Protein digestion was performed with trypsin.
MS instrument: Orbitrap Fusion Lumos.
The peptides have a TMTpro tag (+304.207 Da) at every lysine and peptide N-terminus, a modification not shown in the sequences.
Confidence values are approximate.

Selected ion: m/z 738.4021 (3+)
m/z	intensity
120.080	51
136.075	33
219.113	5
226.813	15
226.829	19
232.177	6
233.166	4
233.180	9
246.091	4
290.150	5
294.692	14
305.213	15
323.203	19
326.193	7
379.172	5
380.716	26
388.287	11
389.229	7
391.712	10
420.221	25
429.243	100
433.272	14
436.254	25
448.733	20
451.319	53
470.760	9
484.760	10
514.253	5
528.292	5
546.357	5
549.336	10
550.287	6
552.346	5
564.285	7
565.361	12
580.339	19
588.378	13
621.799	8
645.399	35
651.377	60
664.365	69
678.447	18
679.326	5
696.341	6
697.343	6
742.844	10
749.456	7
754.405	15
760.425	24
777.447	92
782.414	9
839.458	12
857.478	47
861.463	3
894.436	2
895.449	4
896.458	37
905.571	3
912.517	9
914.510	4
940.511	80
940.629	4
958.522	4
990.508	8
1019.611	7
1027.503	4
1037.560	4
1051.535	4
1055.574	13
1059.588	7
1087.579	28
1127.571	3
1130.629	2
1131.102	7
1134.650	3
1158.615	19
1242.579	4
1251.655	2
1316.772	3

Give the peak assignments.
y_1: 451.319
y_2: 588.378
y_2²⁺: 294.692
y_3: 645.399
y_3²⁺: 323.203
y_4: 760.425
y_4²⁺: 380.716
y_5: 857.478
y_5²⁺: 429.243
y_6: 958.522
y_7: 1055.574
y_7²⁺: 528.292
b_1: 436.254
b_2: 549.336
b_3: 664.365
b_4: 777.447
b_5: 940.511
b_6: 1087.579
b_7: 1158.615
y_6-H2O²⁺: 470.760
y_7-H2O: 1037.560
a_4: 749.456
a_5: 912.517
a_6: 1059.588
int(FA): 219.113
immonium F: 120.080
immonium Y: 136.075
whole tag: 305.213

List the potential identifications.
1) MIDLYFAPTPN[Deamidated]GHK 99%

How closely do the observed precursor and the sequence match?
The error is -0.1 ppm relative to the theoretical m/z of 738.4022.

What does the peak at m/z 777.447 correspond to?
m/z 777.447 is identified as b_4, representing the first 4 residues (MIDL), charge 1+.

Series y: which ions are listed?
y1, y2, y3, y4, y5, y6 and y7.

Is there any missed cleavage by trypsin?
There are none.